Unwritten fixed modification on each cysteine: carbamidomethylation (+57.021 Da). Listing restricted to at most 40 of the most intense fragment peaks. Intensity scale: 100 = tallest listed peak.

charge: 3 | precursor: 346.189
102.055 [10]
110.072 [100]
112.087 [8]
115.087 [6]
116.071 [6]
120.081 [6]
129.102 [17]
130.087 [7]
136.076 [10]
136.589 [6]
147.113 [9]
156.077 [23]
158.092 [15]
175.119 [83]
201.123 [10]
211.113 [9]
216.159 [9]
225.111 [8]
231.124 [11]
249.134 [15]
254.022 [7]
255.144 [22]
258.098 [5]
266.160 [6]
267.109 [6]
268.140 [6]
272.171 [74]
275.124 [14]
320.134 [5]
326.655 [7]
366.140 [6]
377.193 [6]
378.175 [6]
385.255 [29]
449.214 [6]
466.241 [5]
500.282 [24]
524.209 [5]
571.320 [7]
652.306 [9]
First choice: KHEAADLPR - confident
Modifications: none
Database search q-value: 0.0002
Peak assignments:
110.072	H immonium
175.119	y1
272.171	y2
385.255	y3
500.282	y4
255.144	y2-NH3
249.134	b2-NH3
158.092	y1-NH3
102.055	E immonium
652.306	b6
112.087	R-NH3 immonium
225.111	b4-NH3 2+
326.655	b6 2+
571.320	y5
266.160	b2
449.214	b4-NH3
378.175	b3-NH3
267.109	HE internal
136.589	y2 2+
377.193	b3-H2O
466.241	b4

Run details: Taxonomy: Arabidopsis thaliana. Immunoprecipitated proteins on beads denatured in GdmCl, filter-aided trypsin digestion, C18 StageTip desalting; nanoLC C18 90 min gradient, Orbitrap data-dependent top-20 HCD MS/MS. Digestion of the proteins employed trypsin. Acquired on Q Exactive HF-X with HCD.